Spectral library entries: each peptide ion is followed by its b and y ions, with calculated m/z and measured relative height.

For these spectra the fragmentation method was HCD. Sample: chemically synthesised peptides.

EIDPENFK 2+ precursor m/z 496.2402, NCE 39
147.113  230 (y1)
243.134  38 (b2)
294.181  337 (y2)
317.663  498 (y5^2+)
358.161  21 (b3)
375.177  16 (y6^2+)
408.224  490 (y3)
537.267  326 (y4)
634.320  999 (y5)
749.346  129 (y6)

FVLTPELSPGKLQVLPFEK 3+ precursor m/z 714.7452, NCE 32
147.113  87 (y1)
247.144  999 (b2)
276.155  92 (y2)
360.228  201 (b3)
423.224  70 (y3)
461.276  150 (b4)
520.277  744 (y4)
579.848  10 (y10^2+)
628.374  244 (y11^2+)
633.361  156 (y5)
671.890  188 (y12^2+)
728.432  152 (y13^2+)
732.429  81 (y6)
792.953  65 (y14^2+)
841.480  925 (y15^2+)
860.488  77 (y7)
892.004  181 (y16^2+)
948.546  172 (y17^2+)
973.572  77 (y8)
998.561  12 (b18^2+)
1101.667  18 (y9)
1158.688  34 (y10)
1255.741  308 (y11)
1342.773  115 (y12)
1455.857  39 (y13)
1584.900  17 (y14)

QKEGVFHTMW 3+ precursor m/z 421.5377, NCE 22
205.097  999 (y1)
271.650  17 (b5^2+)
336.138  18 (y2)
413.714  70 (b7^2+)
464.238  385 (b8^2+)
529.758  559 (b9^2+)
567.774  68 (y9^2+)
574.244  31 (y4)
721.313  110 (y5)
877.403  27 (y7)